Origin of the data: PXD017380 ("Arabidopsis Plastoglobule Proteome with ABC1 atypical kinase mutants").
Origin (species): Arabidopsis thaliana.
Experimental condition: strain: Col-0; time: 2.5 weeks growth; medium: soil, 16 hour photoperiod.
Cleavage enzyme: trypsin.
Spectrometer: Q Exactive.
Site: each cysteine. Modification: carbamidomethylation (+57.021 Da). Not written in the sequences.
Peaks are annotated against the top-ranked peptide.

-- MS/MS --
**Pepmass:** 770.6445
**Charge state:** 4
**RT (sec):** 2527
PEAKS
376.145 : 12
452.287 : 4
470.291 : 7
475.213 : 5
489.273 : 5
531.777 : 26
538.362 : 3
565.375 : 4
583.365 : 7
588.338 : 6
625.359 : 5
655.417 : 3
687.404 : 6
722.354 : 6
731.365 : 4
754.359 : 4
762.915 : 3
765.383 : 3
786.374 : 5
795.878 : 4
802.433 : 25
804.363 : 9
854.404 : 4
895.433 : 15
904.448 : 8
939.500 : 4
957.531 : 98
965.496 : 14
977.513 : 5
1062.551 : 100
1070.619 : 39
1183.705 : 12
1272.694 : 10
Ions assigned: 489.273 = y4, 588.338 = y5 +V, 687.404 = y6 +V, 802.433 = y7 +D, 965.496 = y8 +Y, 1062.551 = y9 +P, 531.777 = y9^2+, 1272.694 = y11 +PI, 731.365 = b7, 804.363 = b15^2+, 904.448 = b17^2+ +VT, 895.433 = b17-18^2+
Peptide call: GPKPGFM(+15.99)VEGM(+15.99)TLETVTPIPYDVVNDLK
Est. probability: 90%
Calculated monoisotopic mass: 3078.5294 Da
Matched intensity: 49%
Bond coverage: 9 of 27